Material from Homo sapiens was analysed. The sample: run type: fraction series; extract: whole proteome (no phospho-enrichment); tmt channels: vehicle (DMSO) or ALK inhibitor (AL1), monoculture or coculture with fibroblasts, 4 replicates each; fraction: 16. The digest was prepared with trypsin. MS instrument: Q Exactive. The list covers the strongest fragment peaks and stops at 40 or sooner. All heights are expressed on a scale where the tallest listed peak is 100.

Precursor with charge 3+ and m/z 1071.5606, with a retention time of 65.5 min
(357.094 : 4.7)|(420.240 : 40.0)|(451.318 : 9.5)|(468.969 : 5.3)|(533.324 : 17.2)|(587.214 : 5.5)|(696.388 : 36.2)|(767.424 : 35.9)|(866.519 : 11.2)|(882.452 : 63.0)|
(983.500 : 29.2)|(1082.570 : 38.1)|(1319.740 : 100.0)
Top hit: (tmtpro)-DLYANTVLSGGSTM(ox)YPGIADRMQK(tmtpro)
Certainty: 90%
Modified residues: a TMTpro tag on the N-terminus, oxidation on M14 and a TMTpro tag on K24
Formula: C127[13C]14H228N32[15N]4O44S2
Precursor error: +3.0 ppm
Share of listed intensity explained: 63%
Backbone bonds with an ion: 7 of 23
Neutral mass: 3211.660 Da
Residues whose order the peaks leave open: N5-Y15, P16-D20, R21-Q23
Explained peaks:
420.240,b1
451.318,y1
533.324,b2
696.388,b3
767.424,b4
866.519,y4
1319.740,y9